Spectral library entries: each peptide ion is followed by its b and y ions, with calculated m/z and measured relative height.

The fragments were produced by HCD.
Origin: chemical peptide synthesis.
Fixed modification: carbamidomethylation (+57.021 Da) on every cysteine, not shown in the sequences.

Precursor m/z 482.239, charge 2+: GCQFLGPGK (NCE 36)
BEGIN PEAKS
* '147.113','11' y1
* '204.134','14' y2
* '218.059','27' b2
* '301.187','63' y3
* '346.118','7' b3
* '358.208','100' y4
* '471.293','35' y5
* '493.186','3' b4
* '618.361','28' y6
* '746.420','13' y7
END PEAKS

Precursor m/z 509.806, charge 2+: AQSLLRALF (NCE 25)
BEGIN PEAKS
* '166.086','15' y1
* '200.103','40' b2
* '279.170','4' y2
* '287.135','8' b3
* '335.206','1' b6^2+
* '350.207','1' y3
* '370.724','7' b7^2+
* '400.219','2' b4
* '410.258','1' y7^2+
* '427.266','5' b8^2+
* '474.287','3' y8^2+
* '506.309','9' y4
* '513.303','1' b5
* '619.393','17' y5
* '669.404','4' b6
* '732.477','15' y6
* '740.441','11' b7
* '819.509','100' y7
* '853.525','15' b8
* '947.567','1' y8
END PEAKS

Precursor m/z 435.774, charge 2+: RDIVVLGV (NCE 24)
BEGIN PEAKS
* '118.086','19' y1
* '175.108','65' y2
* '242.648','1' b4^2+
* '288.192','19' y3
* '292.182','5' b5^2+
* '348.724','6' b6^2+
* '377.235','5' b7^2+
* '385.219','1' b3
* '387.260','1' y4
* '484.288','15' b4
* '583.356','90' b5
* '696.440','100' b6
* '753.462','46' b7
END PEAKS

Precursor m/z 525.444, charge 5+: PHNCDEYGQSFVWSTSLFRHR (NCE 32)
BEGIN PEAKS
* '175.119','11' y1
* '235.119','4' b2
* '308.177','1' y4^2+
* '312.178','2' y2
* '312.613','5' b5^2+
* '364.719','1' y5^2+
* '377.135','3' b6^2+
* '397.212','2' y9^3+
* '408.235','4' y6^2+
* '430.235','1' y10^3+
* '458.666','4' b7^2+
* '458.759','10' y7^2+
* '487.177','5' b8^2+
* '502.275','45' y8^2+
* '509.193','2' b4
* '551.206','10' b9^2+
* '594.722','13' b10^2+
* '595.315','100' y9^2+
* '615.347','1' y4
* '624.219','6' b5
* '644.849','37' y10^2+
* '668.257','1' b11^2+
* '718.383','5' y11^2+
* '753.262','12' b6
* '761.899','8' y12^2+
* '825.929','1' y13^2+
* '854.439','3' y14^2+
* '916.325','6' b7
* '973.347','4' b8
* '1101.405','1' b9
* '1188.438','2' b10
END PEAKS